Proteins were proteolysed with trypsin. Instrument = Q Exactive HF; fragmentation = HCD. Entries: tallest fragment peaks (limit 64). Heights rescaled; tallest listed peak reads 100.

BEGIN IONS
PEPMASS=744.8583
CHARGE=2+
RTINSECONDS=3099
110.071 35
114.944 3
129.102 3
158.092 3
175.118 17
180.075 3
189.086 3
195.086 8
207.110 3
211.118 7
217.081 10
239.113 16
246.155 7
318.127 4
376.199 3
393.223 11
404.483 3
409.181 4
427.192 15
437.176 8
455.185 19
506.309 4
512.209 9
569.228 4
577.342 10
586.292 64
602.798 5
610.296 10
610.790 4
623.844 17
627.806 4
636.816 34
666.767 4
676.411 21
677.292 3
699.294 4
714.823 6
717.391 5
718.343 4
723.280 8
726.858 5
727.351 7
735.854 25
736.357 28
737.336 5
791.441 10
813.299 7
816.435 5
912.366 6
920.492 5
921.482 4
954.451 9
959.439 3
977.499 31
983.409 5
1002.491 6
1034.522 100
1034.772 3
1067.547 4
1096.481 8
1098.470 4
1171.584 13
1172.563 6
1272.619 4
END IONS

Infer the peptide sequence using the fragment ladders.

The precursor at m/z 744.8583, charge 2+, has a neutral mass of 1487.702 Da.

Start at 19.018 (water plus a proton) and follow the y series from the C-terminus:
y1 175.118: +156.100 = R
y2 246.155: +71.037 = A
y3 393.223: +147.068 = F
y4 506.309: +113.086 = L/I
y5 577.342: +71.033 = A
y6 676.411: +99.069 = V
y7 791.441: +115.030 = D
y8 920.492: +129.051 = E
y9 977.499: +57.007 = G
y10 1034.522: +57.023 = G
y11 1171.584: +137.062 = H
y12 1272.619: +101.035 = T
Gap between the last y ion and the whole peptide (MH+): 216.09 = maybe D + T, or E + S; order not shown

b series | from N-terminus | start H+ (1.007):
b2 217.081: +216.074 = maybe D + T, or E + S; order not shown
b3 318.127: +101.046 = T
b4 455.185: +137.058 = H
b5 512.209: +57.024 = G
b6 569.228: +57.019 = G
b8 813.299: +244.071 = maybe D + E, or M(+15.99) + P; order not shown
b9 912.366: +99.067 = V
b10 983.409: +71.043 = A
b11 1096.481: +113.072 = L/I
Whole peptide (MH+, less water) minus the last b ion: 374.22 = a gap of unknown composition

So far the sequence reads (216.074 Da)THGGEDVALFAR, with masses in place of the unread parts. Any L could be I.

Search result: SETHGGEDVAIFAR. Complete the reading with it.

- SE: calculated 216.075, observed 216.074
Total: 1487.700 Da calculated, 1487.702 Da from the precursor.

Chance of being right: 0.99
Assigned peaks:
110.071  imm H
158.092  y1-NH3
175.118  y1
189.086  a2
195.086  int. HG
211.118  int. TH-CO
217.081  b2
239.113  int. TH
246.155  y2
318.127  b3
376.199  y3-NH3
393.223  y3
427.192  a4
437.176  b4-H2O
455.185  b4
506.309  y4
512.209  b5
569.228  b6
577.342  y5
586.292  y11^2
627.806  y12-H2O^2
636.816  y12^2
676.411  y6
735.854  precursor-H2O^2
736.357  precursor-H2O^2 M+1
791.441  y7
813.299  b8
912.366  b9
920.492  y8
977.499  y9
983.409  b10
1034.522  y10
1096.481  b11
1171.584  y11
1272.619  y12